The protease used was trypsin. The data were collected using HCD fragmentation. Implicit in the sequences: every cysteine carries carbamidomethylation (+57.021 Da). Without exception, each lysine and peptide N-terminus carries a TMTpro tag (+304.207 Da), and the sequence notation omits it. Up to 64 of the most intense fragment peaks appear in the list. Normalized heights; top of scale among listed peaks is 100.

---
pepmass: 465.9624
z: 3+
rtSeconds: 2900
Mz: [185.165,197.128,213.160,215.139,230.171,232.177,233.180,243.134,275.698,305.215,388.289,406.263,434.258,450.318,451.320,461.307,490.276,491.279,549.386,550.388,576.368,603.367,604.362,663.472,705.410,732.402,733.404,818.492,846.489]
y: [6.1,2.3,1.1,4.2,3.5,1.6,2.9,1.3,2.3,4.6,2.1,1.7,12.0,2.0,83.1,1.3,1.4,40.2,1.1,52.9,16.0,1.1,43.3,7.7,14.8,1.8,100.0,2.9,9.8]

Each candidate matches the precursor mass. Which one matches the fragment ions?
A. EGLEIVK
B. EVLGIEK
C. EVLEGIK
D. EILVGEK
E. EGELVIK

Choice A (EGLEIVK). Matches (b and y ions) = 9 for A, 2 for B, 2 for C, 2 for D and 5 for E.

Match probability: 0.99
Assigned peaks:
185.165,int. IV-CO
213.160,int. IV
215.139,int. LE-CO
243.134,int. LE
275.698,y2^2
305.215,tag ion
406.263,a1
434.258,b1
451.320,y1
491.279,b2
550.388,y2
576.368,a3
604.362,b3
663.472,y3
705.410,a4
733.404,b4
818.492,a5
846.489,b5